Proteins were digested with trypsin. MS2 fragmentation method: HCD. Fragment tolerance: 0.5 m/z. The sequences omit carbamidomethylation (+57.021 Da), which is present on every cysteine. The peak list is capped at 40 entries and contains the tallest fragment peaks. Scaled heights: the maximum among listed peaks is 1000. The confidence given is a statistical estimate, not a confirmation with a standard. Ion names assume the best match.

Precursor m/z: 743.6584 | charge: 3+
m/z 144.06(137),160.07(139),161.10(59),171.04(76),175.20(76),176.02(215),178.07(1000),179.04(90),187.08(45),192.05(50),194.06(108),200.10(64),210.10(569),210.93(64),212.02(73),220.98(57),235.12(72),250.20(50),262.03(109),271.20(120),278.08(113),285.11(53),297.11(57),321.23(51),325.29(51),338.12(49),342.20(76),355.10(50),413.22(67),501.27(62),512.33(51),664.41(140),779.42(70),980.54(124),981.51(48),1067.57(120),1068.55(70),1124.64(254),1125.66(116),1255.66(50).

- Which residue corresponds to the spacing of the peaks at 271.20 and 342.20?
  Between the peaks lies a gap of 71.00, matching alanine (A), for which the residue mass is 71.04.

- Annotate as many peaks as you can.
  175.20: y1 +R, 338.12: y2 +Y, 501.27: y3 +Y, 664.41: y4 +Y, 779.42: y5 +D, 980.54: y7 +NS, 1067.57: y8 +S, 1124.64: y9 +G, 1255.66: y10 +M, 271.20: b3 +AAQ, 342.20: b4 +A, 413.22: b5 +A, 512.33: b6 +V, 321.23: y2-NH3, 325.29: b4-NH3, 981.51: y7+i, 1068.55: y8+i, 1125.66: y9+i

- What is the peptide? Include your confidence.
  AAQAAVANYNMGSNSDYYYR
Certainty: 0.99